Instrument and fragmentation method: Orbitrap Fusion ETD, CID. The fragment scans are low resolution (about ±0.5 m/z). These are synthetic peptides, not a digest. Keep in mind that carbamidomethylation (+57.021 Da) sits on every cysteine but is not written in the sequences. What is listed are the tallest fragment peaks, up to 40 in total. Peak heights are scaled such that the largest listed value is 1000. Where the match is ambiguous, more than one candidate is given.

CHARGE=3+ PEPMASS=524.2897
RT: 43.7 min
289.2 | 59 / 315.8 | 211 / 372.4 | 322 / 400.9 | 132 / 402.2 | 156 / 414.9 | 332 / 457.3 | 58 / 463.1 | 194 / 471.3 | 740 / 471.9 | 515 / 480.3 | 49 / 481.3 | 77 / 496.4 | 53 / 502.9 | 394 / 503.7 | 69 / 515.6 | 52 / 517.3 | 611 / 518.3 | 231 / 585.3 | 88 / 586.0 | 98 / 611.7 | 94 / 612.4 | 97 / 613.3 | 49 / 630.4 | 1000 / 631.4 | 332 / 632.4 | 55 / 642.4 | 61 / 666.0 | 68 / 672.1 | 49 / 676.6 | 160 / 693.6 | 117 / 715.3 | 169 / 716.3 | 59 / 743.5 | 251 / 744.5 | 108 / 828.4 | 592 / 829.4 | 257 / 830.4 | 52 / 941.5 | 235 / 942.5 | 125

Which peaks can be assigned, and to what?
289.2: y2 +NR; 402.2: y3 +L; 517.3: y4 +D; 630.4: y5 +I; 315.8: y5^2; 743.5: y6 +L; 372.4: y6^2; 672.1: y11^2; 715.3: b6; 828.4: b7 +I; 414.9: b7^2; 941.5: b8 +L; 471.3: b8^2; 585.3: b10^2 +ID; 612.4: y5-H2O; 518.3: y4 M+1; 631.4: y5 M+1; 716.3: b6 M+1; 744.5: y6 M+1; 829.4: b7 M+1; 942.5: b8 M+1

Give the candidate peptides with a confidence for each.
DIKDENILIDLNR
P(correct): 99%

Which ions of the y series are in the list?
y2, y3, y4, y5, y6 and y11.

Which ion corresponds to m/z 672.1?
m/z: 672.1 | Ion: y11^2 | Description: the last 11 residues (KDENILIDLNR), charge 2+

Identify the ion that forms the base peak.
m/z 630.4 is due to y5, that is, the last 5 residues (IDLNR), charge 1+.